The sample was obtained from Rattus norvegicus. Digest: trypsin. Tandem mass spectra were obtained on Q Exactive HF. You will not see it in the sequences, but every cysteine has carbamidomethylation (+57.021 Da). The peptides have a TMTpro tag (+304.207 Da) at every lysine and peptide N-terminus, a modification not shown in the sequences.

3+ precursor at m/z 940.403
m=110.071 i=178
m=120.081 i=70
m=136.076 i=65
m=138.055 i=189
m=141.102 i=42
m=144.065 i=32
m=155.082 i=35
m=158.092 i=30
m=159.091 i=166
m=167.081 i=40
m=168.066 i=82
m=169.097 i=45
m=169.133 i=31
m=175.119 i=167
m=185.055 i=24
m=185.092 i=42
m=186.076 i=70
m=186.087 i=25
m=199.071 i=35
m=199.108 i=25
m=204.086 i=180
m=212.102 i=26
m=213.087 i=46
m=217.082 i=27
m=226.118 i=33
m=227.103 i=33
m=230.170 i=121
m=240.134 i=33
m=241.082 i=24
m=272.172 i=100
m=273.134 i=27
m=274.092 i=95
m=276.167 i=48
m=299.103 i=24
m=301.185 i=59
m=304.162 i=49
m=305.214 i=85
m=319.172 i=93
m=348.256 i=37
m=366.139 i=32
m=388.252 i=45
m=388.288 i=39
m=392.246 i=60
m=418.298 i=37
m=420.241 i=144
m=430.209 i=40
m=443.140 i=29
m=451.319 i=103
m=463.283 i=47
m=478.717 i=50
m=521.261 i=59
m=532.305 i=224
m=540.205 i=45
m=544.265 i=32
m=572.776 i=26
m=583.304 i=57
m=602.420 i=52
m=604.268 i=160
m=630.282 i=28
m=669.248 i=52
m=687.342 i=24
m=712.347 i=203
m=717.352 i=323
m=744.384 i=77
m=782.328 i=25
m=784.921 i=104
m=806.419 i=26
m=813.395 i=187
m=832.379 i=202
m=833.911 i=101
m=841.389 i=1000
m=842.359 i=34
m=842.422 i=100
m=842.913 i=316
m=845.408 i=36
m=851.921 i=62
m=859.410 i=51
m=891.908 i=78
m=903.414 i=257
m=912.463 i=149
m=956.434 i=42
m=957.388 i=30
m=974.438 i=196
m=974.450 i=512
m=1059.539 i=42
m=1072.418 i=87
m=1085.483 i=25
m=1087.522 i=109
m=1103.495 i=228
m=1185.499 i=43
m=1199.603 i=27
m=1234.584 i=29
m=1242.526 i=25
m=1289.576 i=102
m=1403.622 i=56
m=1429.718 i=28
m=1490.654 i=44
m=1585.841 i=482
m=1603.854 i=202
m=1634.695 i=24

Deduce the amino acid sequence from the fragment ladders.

Neutral mass 2818.187 Da (precursor m/z 940.403, 3+).

The y ions, taken from the C-terminus, build up from water plus a proton (19.018):
y1 175.119: +156.101 = R
y2 304.162: +129.043 = E
y ion 604.268: +300.106 = a mass that would fit H + Y, or N + W
y ion 717.352: +113.084 = L/I
y ion 832.379: +115.027 = D
y ion 903.414: +71.035 = A
y ion 974.450: +71.036 = A
y ion 1103.495: +129.045 = E
y ion 1289.576: +186.081 = W
y ion 1403.622: +114.046 = N
y ion 1490.654: +87.032 = S
y ion 1634.695: +144.041 = a mass that would fit G + S
What remains between the final y ion and the whole peptide (MH+)? 1184.50 = a gap that this step does not resolve

Series: b; read from: N-terminus; start: a proton (1.007):
b1 392.246: +391.239 = S with the terminal +304.21
b2 463.283: +71.037 = A
b3 630.282: +166.999 = S(+79.97)
b5 842.359: +212.077 = a mass that would fit D + P
b6 957.388: +115.029 = D
b7 1072.418: +115.030 = D
b8 1185.499: +113.081 = L/I
b9 1242.526: +57.027 = G

Between the cleavages of b 1242.526 and y 1490.654, by the precursor mass: 87.02 = S

Putting the steps together: SAS(+79.97)<212.077>DDLGSSNWEAADL<300.106>ER. This is not a full sequence. Each L may be isoleucine.

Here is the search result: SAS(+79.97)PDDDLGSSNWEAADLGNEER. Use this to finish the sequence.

- PD: calculated 212.080, observed 212.077
- GNE: calculated 300.107, observed 300.106
The whole peptide comes to 2818.189 Da, against 2818.187 measured.

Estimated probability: 0.99
Explained peaks:
m/z 175.119: y1
m/z 304.162: y2
m/z 604.268: y5
m/z 717.352: y6
m/z 832.379: y7
m/z 903.414: y8
m/z 974.450: y9
m/z 1103.495: y10
m/z 1289.576: y11
m/z 1403.622: y12
m/z 1490.654: y13
m/z 1634.695: y15
m/z 392.246: b1
m/z 463.283: b2
m/z 630.282: b3
m/z 842.359: b5
m/z 957.388: b6
m/z 1072.418: b7
m/z 1185.499: b8
m/z 1242.526: b9
m/z 158.092: y1-NH3
m/z 956.434: y9-H2O
m/z 1085.483: y10-H2O
m/z 532.305: b3-H3PO4
m/z 744.384: b5-H3PO4
m/z 859.410: b6-H3PO4
m/z 974.438: b7-H3PO4
m/z 1087.522: b8-H3PO4
m/z 443.140: int. PDDD
m/z 159.091: imm W
m/z 305.214: intact tag